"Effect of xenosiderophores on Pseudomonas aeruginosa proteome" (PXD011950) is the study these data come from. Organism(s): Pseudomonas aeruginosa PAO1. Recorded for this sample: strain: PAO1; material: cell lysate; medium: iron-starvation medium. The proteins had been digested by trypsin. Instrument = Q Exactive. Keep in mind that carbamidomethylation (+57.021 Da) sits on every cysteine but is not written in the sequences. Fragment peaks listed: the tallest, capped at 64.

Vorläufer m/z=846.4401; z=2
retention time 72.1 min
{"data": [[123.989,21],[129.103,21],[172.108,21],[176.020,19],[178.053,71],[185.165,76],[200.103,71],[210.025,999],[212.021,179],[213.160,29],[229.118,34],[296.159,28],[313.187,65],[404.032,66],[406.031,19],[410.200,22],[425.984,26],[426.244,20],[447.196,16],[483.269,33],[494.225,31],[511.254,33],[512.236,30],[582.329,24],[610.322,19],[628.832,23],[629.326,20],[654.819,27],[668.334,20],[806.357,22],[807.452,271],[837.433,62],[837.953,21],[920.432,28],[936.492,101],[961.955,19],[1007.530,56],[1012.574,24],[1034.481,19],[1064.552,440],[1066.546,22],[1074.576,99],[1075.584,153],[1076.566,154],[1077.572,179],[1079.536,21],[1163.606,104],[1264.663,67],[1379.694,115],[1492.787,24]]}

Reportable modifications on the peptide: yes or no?
No, there is none to report.

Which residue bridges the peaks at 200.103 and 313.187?
The difference is 113.084, which corresponds to leucine or isoleucine (L/I), residue mass 113.084.

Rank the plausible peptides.
1. QAIDTVGAEPQVGPGPR | 99%

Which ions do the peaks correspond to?
1064.552 -> y11, 807.452 -> y8, 1379.694 -> y14, 1163.606 -> y12, 936.492 -> y9, 200.103 -> b2, 1264.663 -> y13, 313.187 -> b3, 837.433 -> prec-H2O(2+), 1007.530 -> y10, 229.118 -> int. ID, 483.269 -> y5, 511.254 -> b5-H2O, 512.236 -> b5-NH3, 296.159 -> b3-NH3, 1492.787 -> y15, 582.329 -> y6, 410.200 -> b4-H2O, 172.108 -> a2, 668.334 -> b7-NH3, 426.244 -> y4, 610.322 -> b6-H2O

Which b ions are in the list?
b2 and b3.

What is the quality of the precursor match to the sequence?
The mass error is +1.1 ppm, as the calculated m/z is 846.4392.

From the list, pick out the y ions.
y4, y5, y6, y8, y9, y10, y11, y12, y13, y14 and y15.

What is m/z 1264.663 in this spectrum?
That peak, m/z 1264.663, is y13: the last 13 residues (TVGAEPQVGPGPR), charge 1+.